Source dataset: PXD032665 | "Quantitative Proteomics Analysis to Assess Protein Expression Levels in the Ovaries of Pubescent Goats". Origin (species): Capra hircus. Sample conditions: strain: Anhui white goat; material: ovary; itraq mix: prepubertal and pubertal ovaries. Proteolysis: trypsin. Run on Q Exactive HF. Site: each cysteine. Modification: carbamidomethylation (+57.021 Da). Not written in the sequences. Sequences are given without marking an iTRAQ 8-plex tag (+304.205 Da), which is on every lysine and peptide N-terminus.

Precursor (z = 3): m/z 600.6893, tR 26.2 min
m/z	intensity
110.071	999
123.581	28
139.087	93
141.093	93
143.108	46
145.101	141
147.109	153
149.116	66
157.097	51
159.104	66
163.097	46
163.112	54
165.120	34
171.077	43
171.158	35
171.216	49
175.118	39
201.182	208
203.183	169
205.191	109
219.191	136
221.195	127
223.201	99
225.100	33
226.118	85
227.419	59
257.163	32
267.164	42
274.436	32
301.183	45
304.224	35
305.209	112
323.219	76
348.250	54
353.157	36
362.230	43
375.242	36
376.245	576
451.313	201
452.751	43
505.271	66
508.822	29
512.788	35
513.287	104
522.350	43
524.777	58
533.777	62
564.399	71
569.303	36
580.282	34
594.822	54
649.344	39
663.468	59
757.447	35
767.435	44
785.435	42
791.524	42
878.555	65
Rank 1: APQPSHSGAVLK
Estimated probability: 0.99
Alternative assignments: none found
Calculated monoisotopic mass: 1799.0515 Da
Bond coverage: 8 of 11
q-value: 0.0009
Observed mass: 1799.046 Da
Order not fixed by the main ion series: P2-S5
Fragment annotation: 110.071 -> imm. H | 376.245 -> b1 | 451.313 -> y1 | 305.209 -> intact tag | 226.118 -> int. PQ | 564.399 -> y2 | 505.271 -> b7(2+) | 878.555 -> y6 | 533.777 -> b8(2+) | 663.468 -> y3 | 524.777 -> b8-H2O(2+) | 348.250 -> a1 | 767.435 -> b5-H2O | 452.751 -> b6-H2O(2+) | 785.435 -> b5 | 791.524 -> y5 | 353.157 -> int. HSGA | 569.303 -> b9(2+) | 757.447 -> a5